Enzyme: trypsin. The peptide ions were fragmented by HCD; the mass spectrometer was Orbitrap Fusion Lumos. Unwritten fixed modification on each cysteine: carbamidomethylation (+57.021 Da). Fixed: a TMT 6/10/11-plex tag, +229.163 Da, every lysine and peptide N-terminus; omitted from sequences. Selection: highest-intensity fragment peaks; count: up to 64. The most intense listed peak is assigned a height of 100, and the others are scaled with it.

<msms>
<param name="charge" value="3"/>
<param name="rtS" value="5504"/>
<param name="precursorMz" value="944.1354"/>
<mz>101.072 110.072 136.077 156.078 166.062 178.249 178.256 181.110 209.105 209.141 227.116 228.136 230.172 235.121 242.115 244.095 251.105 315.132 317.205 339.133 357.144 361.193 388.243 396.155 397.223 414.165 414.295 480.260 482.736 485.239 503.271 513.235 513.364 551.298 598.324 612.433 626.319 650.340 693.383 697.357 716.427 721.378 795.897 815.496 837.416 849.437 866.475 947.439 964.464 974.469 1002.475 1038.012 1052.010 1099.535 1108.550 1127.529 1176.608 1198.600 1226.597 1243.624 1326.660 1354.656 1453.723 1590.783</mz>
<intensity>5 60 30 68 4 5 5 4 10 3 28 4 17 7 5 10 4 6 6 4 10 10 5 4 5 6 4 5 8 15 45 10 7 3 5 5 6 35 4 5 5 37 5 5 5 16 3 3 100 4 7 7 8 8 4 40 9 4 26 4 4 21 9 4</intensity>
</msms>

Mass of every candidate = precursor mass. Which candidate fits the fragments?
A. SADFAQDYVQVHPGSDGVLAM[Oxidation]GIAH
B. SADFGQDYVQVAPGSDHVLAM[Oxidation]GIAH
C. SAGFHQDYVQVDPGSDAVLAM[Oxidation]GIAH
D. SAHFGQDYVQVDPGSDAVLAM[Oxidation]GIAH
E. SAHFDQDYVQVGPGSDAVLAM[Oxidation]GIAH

A, peptide SADFAQDYVQVHPGSDGVLAM[Oxidation]GIAH.

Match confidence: 0.99
Fragment annotation: b7 at 964.46; y1 at 156.08; immonium H at 110.07; b3 at 503.27; b8 at 1127.53; b5 at 721.38; b4 at 650.34; immonium Y at 136.08; y2 at 227.12; b9 at 1226.60; b10 at 1354.66; whole tag at 230.17; b6 at 849.44; int QD at 244.10; int PGSDGV at 513.24; int PGSD at 357.14; y2-H2O at 209.11; y13-CH4SO at 1176.61; b11 at 1453.72; a8 at 1099.54; b18^2+ at 1052.01; int HP at 235.12; b17^2+ at 1002.48; b1 at 317.21; int AQD at 315.13; int PGSDG at 414.17; b12^2+ at 795.90; immonium Q at 101.07; y4 at 397.22; int PGS at 242.12; b2 at 388.24; y5-CH4SO at 480.26; a10 at 1326.66; int VQ at 228.14; b12 at 1590.78; a5 at 693.38; a9 at 1198.60; b19^2+ at 1108.55; b7-NH3 at 947.44; y6-CH4SO at 551.30